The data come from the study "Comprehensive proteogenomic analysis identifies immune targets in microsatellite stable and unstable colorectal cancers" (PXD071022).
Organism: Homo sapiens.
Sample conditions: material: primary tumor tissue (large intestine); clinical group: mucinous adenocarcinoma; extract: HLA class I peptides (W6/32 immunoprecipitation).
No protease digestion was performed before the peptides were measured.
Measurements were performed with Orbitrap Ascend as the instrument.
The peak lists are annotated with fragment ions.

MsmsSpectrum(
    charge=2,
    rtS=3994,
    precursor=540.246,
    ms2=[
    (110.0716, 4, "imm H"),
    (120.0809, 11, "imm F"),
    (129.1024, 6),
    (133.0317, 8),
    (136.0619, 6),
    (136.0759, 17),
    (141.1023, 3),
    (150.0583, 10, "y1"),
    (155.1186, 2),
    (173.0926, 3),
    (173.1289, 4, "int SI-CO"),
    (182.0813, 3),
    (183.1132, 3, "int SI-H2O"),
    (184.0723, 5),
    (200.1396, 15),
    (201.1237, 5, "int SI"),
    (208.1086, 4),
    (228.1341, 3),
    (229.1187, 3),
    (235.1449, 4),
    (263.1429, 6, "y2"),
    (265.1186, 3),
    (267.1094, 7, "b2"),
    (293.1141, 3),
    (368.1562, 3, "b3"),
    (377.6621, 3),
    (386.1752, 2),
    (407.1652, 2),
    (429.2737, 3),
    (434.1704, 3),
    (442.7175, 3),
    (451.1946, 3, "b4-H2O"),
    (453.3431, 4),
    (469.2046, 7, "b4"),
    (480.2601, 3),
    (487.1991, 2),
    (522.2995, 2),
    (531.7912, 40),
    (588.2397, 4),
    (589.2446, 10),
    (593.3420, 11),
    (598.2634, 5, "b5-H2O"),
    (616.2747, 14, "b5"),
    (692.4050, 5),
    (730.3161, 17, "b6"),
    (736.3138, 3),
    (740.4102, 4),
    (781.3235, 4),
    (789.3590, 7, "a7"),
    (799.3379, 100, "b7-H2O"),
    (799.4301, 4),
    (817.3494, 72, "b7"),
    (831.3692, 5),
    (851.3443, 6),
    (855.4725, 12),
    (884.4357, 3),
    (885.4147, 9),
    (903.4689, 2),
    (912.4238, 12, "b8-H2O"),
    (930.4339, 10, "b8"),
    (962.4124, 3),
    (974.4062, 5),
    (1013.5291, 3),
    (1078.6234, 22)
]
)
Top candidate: HETTFNSIM
Estimated confidence: 0.99
Chemical formula: C46H70N12O16S
Cleavages seen: 7 of 8
Measured neutral mass: 1078.477 Da
Order not fixed by the main ion series: H1-E2